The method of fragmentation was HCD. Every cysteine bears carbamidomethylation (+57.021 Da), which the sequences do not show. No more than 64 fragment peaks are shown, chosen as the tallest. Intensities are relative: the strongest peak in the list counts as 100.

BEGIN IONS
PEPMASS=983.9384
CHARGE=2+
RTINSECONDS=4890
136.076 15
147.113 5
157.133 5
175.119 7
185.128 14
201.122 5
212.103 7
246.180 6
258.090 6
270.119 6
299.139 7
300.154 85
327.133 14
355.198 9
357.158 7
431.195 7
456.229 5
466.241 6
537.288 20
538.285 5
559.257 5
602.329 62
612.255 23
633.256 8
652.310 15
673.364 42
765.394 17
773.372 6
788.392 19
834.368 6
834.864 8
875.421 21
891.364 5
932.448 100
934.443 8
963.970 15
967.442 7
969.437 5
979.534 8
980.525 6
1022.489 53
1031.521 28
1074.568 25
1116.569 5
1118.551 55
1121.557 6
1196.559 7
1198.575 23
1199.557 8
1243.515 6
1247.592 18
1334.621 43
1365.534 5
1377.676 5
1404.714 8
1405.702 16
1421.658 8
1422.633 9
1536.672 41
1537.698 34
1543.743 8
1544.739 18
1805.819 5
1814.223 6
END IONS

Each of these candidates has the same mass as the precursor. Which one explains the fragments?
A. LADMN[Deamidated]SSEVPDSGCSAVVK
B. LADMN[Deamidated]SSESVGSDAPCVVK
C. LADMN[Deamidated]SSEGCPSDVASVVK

B (LADMN[Deamidated]SSESVGSDAPCVVK). b and y ions that find a matching peak: 12 for A, 19 for B and 12 for C.

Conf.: firm, 99%
Explained peaks:
ion	m/z
y(1)	147.113
a(2)	157.133
b(2)	185.128
y(2)	246.180
int PC	258.090
b(3)	300.154
int PCV	357.158
b(4)	431.195
int PCVV	456.229
y(5)	602.329
b(6)	633.256
y(6)	673.364
y(7)	788.392
y(16)²⁺	834.368
y(16)²⁺ isotope	834.864
y(8)	875.421
y(9)	932.448
y(10)	1031.521
y(11)	1118.551
y(12)	1247.592
y(13)	1334.621
b(14)	1365.534
y(14)	1421.658
y(15)	1536.672